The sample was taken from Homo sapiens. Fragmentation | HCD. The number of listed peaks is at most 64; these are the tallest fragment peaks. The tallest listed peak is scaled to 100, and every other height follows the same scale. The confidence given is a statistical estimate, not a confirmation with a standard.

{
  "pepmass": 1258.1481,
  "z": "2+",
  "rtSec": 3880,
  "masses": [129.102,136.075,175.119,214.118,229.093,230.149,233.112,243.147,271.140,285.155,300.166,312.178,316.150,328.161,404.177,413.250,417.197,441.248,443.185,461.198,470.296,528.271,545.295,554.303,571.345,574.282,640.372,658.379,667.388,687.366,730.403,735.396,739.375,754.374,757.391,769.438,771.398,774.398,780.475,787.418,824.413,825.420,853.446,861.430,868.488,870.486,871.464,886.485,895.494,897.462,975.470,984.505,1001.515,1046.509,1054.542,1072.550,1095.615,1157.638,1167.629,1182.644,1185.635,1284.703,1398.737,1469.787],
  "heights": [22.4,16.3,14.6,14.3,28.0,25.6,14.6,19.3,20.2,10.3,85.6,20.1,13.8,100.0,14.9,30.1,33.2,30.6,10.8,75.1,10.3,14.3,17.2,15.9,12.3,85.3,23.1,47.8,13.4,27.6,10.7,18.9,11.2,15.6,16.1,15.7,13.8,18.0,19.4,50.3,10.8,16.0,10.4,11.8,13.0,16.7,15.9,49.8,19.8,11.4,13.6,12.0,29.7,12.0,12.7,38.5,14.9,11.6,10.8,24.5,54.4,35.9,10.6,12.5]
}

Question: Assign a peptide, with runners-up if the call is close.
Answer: SDITKLEVDAIVNAANSSLLGGGGVD (0.99)

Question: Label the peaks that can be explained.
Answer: y7 (574.282) | y6 (461.198) | b11 (1185.635) | b7 (787.418) | b8 (886.485) | b6 (658.379) | b10 (1072.550) | b12 (1284.703) | b4 (417.197) | b9 (1001.515) | internal-GGGG (229.093) | y8 (687.366) | internal-TK (230.149) | internal-GGGV (271.140) | b14++ (735.396) | y9 (774.398) | b5 (545.295) | y5 (404.177) | y2 (233.112) | b5-NH3 (528.271) | internal-VN (214.118) | b3 (316.150) | y11 (975.470) | b10-H2O (1054.542) | b14 (1469.787) | y12 (1046.509) | y10 (861.430) | a11 (1157.638) | b11-H2O (1167.629) | y6-H2O (443.185) | b13 (1398.737) | internal-VNA (285.155) | internal-KLEV (470.296)

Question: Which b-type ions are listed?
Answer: b3, b4, b5, b6, b7, b8, b9, b10, b11, b12, b13 and b14.

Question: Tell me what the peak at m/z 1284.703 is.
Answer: The peak at m/z 1284.703 is b12: the first 12 residues (SDITKLEVDAIV), charge 1+.

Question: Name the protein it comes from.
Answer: ADP-ribose glycohydrolase MACROD1 (MACROD1, Q9BQ69), residues 159 to 184.